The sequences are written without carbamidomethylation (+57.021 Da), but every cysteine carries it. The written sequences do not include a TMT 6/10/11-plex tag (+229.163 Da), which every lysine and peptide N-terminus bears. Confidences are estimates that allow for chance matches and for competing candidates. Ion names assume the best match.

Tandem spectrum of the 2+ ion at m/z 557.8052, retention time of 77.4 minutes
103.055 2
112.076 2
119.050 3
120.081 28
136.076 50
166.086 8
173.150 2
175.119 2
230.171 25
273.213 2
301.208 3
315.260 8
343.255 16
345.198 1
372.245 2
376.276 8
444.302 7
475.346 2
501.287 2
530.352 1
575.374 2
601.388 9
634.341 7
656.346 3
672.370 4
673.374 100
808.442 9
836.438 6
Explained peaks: 120.081: F immonium, 136.076: Y immonium, 166.086: y1, 230.171: cleaved tag, 315.260: a1, 343.255: b1, 444.302: b2, 530.352: a3, 656.346: b4-NH3, 673.374: b4, 808.442: a5, 836.438: b5
Candidates:
1) ITNDYIF, 95%
Mods: only the fixed ones
Precursor error: +4.4 ppm
Explained intensity: 84%
Bond coverage: 5 of 6
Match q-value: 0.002
Measured neutral mass: 1113.596 Da
Order not shown by the fragments: N3-D4

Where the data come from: Taxonomy: Mus musculus. Experimental condition: material: skeletal muscle. Peptides were generated by digestion with trypsin. Instrument for these spectra: Q Exactive HF.